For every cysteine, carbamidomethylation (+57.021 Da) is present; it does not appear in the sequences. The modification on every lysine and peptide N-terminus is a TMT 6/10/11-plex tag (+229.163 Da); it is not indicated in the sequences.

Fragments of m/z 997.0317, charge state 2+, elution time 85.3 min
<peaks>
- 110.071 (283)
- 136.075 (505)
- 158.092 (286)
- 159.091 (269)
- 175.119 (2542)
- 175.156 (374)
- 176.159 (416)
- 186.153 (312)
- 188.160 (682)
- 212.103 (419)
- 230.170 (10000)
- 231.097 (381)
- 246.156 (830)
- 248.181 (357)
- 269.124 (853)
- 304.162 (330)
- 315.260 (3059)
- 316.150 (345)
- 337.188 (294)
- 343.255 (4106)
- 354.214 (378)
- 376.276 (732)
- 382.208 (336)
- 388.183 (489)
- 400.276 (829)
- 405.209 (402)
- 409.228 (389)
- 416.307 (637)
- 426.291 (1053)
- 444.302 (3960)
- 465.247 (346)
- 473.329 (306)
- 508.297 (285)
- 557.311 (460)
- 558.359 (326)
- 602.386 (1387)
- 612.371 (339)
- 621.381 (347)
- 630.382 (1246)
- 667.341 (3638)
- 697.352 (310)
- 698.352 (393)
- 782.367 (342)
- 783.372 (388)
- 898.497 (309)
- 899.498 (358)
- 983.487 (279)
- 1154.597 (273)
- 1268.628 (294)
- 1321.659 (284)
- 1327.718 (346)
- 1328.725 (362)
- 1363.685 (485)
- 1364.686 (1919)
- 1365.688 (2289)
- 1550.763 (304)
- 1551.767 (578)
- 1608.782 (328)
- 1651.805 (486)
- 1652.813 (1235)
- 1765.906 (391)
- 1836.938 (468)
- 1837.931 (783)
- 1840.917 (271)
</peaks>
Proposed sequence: ITWPNGLTVDYVTER [near certain, 99%]
Formula: C88[13C]4H142N21[15N]O27 | Calculated mass: 1992.0519 Da | Mass error: -1.5 ppm | Share of listed intensity explained: 65% | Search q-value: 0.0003 | Precursor neutral mass: 1992.049 Da | Order taken from the database: P4-G6, L7-V9, Y11-V12
Ion assignments: 175.119 is y1; 304.162 is y2; 405.209 is y3; 667.341 is y5; 782.367 is y6; 1363.685 is y12; 343.255 is b1; 444.302 is b2; 630.382 is b3; 898.497 is b6; 158.092 is y1-NH3; 388.183 is y3-NH3; 426.291 is b2-H2O; 612.371 is b3-H2O; 315.260 is a1; 416.307 is a2; 602.386 is a3; 212.103 is int PN; 231.097 is int TE; 269.124 is int PNG; 316.150 is int TVD; 382.208 is int PNGL; 136.075 is imm. Y; 159.091 is imm. W; 230.170 is cleaved tag

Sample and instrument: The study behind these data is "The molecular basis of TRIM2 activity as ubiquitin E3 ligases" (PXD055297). Species listed for the study: Homo sapiens and Mus musculus. Sample conditions: method: TMT isobaric labelling, high pH reversed-phase fractionation, nanoLC-MS/MS DDA; fraction: fraction 3. Digestion was done with trypsin. Peptide fragmentation: HCD.